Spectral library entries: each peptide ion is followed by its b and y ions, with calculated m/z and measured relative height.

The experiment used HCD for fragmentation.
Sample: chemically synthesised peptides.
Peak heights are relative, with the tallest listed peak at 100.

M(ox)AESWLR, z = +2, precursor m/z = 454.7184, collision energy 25
* 175.119 -> 22 <y1+>,
* 219.080 -> 42 <b2+>,
* 281.161 -> 1 <y4++>,
* 288.203 -> 26 <y2+>,
* 348.122 -> 22 <b3+>,
* 435.154 -> 3 <b4+>,
* 474.282 -> 20 <y3+>,
* 561.314 -> 79 <y4+>,
* 690.357 -> 100 <y5+>,
* 734.318 -> 3 <b6+>,
* 761.394 -> 41 <y6+>

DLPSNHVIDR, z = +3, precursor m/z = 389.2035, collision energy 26
* 175.119 -> 11 <y1+>,
* 229.118 -> 7 <b2+>,
* 290.146 -> 3 <y2+>,
* 320.182 -> 5 <y5++>,
* 326.171 -> 2 <b3+>,
* 377.204 -> 7 <y6++>,
* 403.230 -> 12 <y3+>,
* 420.720 -> 18 <y7++>,
* 469.246 -> 100 <y8++>,
* 502.298 -> 10 <y4+>,
* 639.357 -> 7 <y5+>,
* 753.400 -> 5 <y6+>,
* 763.373 -> 3 <b7+>,
* 840.432 -> 7 <y7+>

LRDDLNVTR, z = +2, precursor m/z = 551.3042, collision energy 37
* 175.119 -> 100 <y1+>,
* 250.627 -> 2 <b4++>,
* 270.192 -> 20 <b2+>,
* 276.167 -> 17 <y2+>,
* 359.198 -> 1 <y6++>,
* 364.190 -> 10 <b6++>,
* 375.235 -> 10 <y3+>,
* 385.219 -> 21 <b3+>,
* 413.725 -> 2 <b7++>,
* 464.248 -> 5 <b8++>,
* 489.278 -> 20 <y4+>,
* 494.762 -> 16 <y8++>,
* 500.246 -> 86 <b4+>,
* 602.362 -> 92 <y5+>,
* 613.330 -> 25 <b5+>,
* 717.389 -> 36 <y6+>,
* 727.373 -> 90 <b6+>,
* 826.442 -> 26 <b7+>,
* 832.416 -> 88 <y7+>,
* 927.489 -> 11 <b8+>

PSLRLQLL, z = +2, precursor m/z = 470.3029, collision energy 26
* 132.102 -> 27 <y1+>,
* 185.092 -> 15 <b2+>,
* 245.186 -> 36 <y2+>,
* 348.214 -> 91 <b6++>,
* 404.756 -> 100 <b7++>,
* 454.277 -> 9 <b4+>,
* 567.361 -> 10 <b5+>,
* 642.430 -> 9 <y5+>,
* 695.420 -> 94 <b6+>,
* 755.514 -> 37 <y6+>,
* 808.504 -> 40 <b7+>,
* 842.546 -> 91 <y7+>

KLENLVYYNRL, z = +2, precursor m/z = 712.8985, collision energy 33
* 242.186 -> 22 <b2+>,
* 288.203 -> 6 <y2+>,
* 371.229 -> 27 <b3+>,
* 402.246 -> 12 <y3+>,
* 485.272 -> 5 <b4+>,
* 565.309 -> 33 <y4+>,
* 598.356 -> 14 <b5+>,
* 647.351 -> 6 <b10++>,
* 697.424 -> 8 <b6+>,
* 728.373 -> 95 <y5+>,
* 827.441 -> 100 <y6+>,
* 860.488 -> 5 <b7+>,
* 940.525 -> 33 <y7+>,
* 1054.568 -> 47 <y8+>,
* 1183.611 -> 77 <y9+>,
* 1296.695 -> 34 <y10+>

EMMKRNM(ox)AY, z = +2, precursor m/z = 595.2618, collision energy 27
* 182.081 -> 36 <y1+>,
* 253.118 -> 27 <y2+>,
* 261.090 -> 55 <b2+>,
* 465.220 -> 91 <y7++>,
* 469.206 -> 36 <b7++>,
* 504.725 -> 91 <b8++>,
* 530.740 -> 91 <y8++>,
* 670.298 -> 45 <y5+>,
* 790.370 -> 18 <b6+>,
* 798.393 -> 45 <y6+>,
* 929.433 -> 100 <y7+>,
* 1008.442 -> 18 <b8+>

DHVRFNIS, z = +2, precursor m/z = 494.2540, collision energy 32
* 106.050 -> 12 <y1+>,
* 110.071 -> 16 <imm. H>,
* 219.134 -> 7 <y2+>,
* 253.093 -> 82 <b2+>,
* 328.169 -> 9 <b5++>,
* 385.191 -> 100 <b6++>,
* 436.741 -> 24 <y7++>,
* 441.733 -> 16 <b7++>,
* 508.263 -> 11 <b4+>,
* 636.346 -> 27 <y5+>,
* 655.331 -> 11 <b5+>,
* 735.415 -> 63 <y6+>,
* 769.374 -> 98 <b6+>